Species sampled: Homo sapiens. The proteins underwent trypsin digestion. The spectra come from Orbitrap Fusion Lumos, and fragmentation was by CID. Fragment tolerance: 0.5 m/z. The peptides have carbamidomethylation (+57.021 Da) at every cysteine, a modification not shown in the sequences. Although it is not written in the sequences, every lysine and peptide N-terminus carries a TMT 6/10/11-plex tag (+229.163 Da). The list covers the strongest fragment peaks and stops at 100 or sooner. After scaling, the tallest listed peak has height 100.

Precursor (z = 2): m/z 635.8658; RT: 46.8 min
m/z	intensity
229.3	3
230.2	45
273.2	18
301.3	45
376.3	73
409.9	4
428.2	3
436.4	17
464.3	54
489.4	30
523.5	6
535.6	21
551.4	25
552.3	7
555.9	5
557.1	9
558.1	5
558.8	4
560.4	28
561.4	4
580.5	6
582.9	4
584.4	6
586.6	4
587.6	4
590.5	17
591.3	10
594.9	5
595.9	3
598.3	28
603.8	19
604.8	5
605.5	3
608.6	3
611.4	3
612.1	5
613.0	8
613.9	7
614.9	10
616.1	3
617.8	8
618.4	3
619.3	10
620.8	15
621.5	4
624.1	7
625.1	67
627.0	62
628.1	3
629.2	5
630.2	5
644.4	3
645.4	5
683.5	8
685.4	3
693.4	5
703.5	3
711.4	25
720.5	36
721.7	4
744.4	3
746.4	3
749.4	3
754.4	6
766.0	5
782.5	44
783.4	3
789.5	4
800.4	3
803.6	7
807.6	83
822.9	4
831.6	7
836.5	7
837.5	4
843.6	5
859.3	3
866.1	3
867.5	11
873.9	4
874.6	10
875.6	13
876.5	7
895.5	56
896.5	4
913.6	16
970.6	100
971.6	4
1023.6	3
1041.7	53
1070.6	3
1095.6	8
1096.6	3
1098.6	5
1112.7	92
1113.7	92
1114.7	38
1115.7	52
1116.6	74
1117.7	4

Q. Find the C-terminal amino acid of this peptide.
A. It is lysine (K).

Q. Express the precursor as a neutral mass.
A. 1269.717 Da, obtained as 2 × (m/z − 1.00728).

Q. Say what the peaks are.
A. y1 +K = 376.3; y2 +L = 489.4; y3 +A = 560.4; y4 +C = 720.5; y5 +S = 807.6; y6 +Y = 970.6; b1 +A = 301.3; b2 +Y = 464.3; b3 +S = 551.4; b4 +C = 711.4; b5 +A = 782.5; b6 +L = 895.5; y4-NH3 = 703.5; y5-H2O = 789.5; b4-H2O = 693.4; a1 = 273.2; a2 = 436.4; a5 = 754.4; a6 = 867.5; parent-H2O++ = 627.0; b3 M+1 = 552.3; y3 M+1 = 561.4; b5 M+1 = 783.4; b6 M+1 = 896.5; y6 M+1 = 971.6

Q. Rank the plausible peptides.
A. AYSCALK
Posterior probability: 99%

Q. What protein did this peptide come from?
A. WD repeat and HMG-box DNA-binding protein 1 (WDHD1, O75717), residues 57 to 63.

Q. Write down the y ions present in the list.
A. y1, y2, y3, y4, y5 and y6.

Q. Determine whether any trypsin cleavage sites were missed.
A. Count: 0.

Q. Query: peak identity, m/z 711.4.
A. What appears at m/z 711.4 is b4, namely the first 4 residues (AYSC), charge 1+.